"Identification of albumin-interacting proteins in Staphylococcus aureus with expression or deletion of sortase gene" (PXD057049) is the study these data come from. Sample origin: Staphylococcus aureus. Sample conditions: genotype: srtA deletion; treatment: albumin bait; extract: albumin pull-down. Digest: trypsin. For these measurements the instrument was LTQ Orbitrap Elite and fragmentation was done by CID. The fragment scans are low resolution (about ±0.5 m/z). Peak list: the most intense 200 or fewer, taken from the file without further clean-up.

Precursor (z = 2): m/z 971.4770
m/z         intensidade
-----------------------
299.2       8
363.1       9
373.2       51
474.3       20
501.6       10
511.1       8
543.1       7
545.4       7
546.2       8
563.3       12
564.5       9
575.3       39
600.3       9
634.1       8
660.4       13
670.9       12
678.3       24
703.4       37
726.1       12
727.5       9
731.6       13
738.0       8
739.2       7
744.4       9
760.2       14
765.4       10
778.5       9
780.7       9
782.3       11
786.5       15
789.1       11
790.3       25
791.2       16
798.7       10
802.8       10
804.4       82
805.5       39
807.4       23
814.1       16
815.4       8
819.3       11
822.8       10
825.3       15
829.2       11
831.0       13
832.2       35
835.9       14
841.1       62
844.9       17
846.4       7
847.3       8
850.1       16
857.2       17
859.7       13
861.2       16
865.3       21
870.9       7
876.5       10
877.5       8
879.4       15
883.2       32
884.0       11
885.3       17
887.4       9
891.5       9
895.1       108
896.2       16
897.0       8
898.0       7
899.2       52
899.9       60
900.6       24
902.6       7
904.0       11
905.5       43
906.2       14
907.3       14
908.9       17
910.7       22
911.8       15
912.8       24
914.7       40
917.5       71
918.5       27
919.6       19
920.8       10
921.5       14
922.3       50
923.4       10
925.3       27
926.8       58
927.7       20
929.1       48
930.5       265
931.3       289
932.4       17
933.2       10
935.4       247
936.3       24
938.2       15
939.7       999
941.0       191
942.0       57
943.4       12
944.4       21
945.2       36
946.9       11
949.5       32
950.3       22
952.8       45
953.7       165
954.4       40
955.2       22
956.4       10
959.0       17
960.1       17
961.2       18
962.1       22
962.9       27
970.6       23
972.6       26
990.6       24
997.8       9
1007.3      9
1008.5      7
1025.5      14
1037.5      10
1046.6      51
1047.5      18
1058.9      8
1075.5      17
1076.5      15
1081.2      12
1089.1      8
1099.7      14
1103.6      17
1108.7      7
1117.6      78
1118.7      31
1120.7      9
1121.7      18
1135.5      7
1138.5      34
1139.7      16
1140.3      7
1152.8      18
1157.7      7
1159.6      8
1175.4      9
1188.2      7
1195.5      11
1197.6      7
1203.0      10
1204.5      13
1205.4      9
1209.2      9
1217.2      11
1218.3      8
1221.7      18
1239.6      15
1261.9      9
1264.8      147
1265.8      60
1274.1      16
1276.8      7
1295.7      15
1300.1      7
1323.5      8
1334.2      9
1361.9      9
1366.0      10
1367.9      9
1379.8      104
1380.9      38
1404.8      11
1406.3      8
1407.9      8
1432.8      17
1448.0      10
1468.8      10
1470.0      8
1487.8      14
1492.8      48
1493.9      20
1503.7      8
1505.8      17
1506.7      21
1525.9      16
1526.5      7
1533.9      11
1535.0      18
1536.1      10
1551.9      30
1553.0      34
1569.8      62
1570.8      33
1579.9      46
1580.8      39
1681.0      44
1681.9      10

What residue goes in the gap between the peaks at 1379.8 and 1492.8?
A residue mass of 113.1, that of leucine or isoleucine (L/I), matches the observed gap of 113.0.

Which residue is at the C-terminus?
Lysine (K)

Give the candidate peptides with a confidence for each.
NM[Oxidation]TSLDFAEITKTTPEK
How sure: very high, 99%

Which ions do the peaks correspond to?
373.2 y3, 575.3 y5, 678.3 b6, 703.4 y6, 804.4 y7, 805.5 y7 M+1, 807.4 b7-H2O, 841.1 y15(2+), 900.6 y8-NH3, 917.5 y8, 918.5 y8 M+1, 1046.6 y9, 1047.5 y9 M+1, 1117.6 y10, 1118.7 y10 M+1, 1138.5 b10, 1139.7 b10 M+1, 1264.8 y11, 1265.8 y11 M+1, 1379.8 y12, 1380.9 y12 M+1, 1492.8 y13, 1493.9 y13 M+1, 1551.9 b14-H2O, 1553.0 b14-H2O M+1, 1569.8 b14, 1570.8 b14 M+1, 1579.9 y14, 1580.8 y14 M+1, 1681.0 y15, 1681.9 y15 M+1

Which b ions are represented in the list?
b6, b10 and b14.